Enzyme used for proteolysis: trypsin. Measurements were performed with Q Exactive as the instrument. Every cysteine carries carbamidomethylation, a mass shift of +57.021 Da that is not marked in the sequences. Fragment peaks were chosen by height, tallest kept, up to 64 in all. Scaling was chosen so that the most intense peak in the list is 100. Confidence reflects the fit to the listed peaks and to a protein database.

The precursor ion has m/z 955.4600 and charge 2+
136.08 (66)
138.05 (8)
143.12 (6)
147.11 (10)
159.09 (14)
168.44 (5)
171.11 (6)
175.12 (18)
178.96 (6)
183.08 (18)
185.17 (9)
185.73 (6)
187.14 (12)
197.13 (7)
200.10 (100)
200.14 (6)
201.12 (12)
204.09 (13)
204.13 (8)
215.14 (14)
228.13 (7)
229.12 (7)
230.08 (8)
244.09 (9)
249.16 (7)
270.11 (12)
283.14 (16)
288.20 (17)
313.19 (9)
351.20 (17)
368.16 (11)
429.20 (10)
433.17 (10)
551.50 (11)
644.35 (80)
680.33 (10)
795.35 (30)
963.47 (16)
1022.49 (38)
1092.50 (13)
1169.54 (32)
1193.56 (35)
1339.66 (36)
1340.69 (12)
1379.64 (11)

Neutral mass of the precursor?
That works out to 1908.905 Da: (m/z − 1.00728) × 2.

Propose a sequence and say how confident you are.
AQIEEGLFNLDAEEFGK
Confidence in the match: 99%

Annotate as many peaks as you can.
200.10 (b2) | 1022.49 (y9) | 1339.66 (y12) | 1169.54 (y10) | 795.35 (y7) | 183.08 (b2-NH3) | 351.20 (y3) | 680.33 (y6) | 429.20 (int IEEG) | 147.11 (y1) | 313.19 (b3) | 204.13 (y2)